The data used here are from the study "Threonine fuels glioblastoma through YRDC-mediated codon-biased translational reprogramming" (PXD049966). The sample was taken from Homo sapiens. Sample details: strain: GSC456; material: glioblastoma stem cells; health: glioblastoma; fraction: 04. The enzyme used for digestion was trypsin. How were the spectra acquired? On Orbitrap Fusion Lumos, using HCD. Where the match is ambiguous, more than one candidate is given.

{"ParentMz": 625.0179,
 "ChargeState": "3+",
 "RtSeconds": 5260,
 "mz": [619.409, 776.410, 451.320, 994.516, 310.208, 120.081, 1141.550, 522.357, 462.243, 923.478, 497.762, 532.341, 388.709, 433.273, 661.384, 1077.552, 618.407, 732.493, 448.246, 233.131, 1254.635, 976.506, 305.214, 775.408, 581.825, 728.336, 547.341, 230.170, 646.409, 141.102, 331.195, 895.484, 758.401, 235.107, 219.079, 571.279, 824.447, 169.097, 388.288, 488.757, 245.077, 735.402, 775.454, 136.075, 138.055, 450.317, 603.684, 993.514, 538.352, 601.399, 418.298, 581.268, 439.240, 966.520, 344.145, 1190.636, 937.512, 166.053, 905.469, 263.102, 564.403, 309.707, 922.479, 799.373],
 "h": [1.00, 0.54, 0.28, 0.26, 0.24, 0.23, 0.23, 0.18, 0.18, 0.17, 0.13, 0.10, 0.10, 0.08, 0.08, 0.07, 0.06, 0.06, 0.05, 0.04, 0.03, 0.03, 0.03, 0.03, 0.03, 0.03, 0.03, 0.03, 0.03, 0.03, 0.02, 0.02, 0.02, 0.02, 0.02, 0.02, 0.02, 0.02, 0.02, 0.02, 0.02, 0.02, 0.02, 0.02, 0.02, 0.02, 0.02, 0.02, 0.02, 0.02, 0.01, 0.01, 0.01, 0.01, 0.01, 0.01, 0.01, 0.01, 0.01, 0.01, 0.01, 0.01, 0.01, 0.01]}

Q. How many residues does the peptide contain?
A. The peptide has 11 residues.

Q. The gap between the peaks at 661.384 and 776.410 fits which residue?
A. A difference of 115.026 is observed; it matches aspartate (D), residue mass 115.027.

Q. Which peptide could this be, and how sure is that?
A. (tmtpro)-QVEDFAM(ox)IPAK(tmtpro) (confidence 0.99)

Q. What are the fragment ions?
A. 619.41 -> y3; 776.41 -> b4; 451.32 -> y1; 994.52 -> b6; 310.21 -> y3++; 120.08 -> imm F; 1141.55 -> b7; 522.36 -> y2; 923.48 -> b5; 532.34 -> b2; 433.27 -> b1; 661.38 -> b3; 1077.55 -> b7-CH4SO; 732.49 -> y4; 1254.64 -> b8; 976.51 -> b6-H2O; 305.21 -> intact tag; 141.10 -> int PA-CO; 895.48 -> a5; 758.40 -> b4-H2O; 235.11 -> int DF-CO; 219.08 -> int AM(ox); 169.10 -> int PA; 245.08 -> int ED; 603.68 -> prec-CH4SO+++; 601.40 -> y3-H2O; 966.52 -> a6; 344.15 -> int VED; 1190.64 -> b8-CH4SO; 905.47 -> b5-H2O; 263.10 -> int DF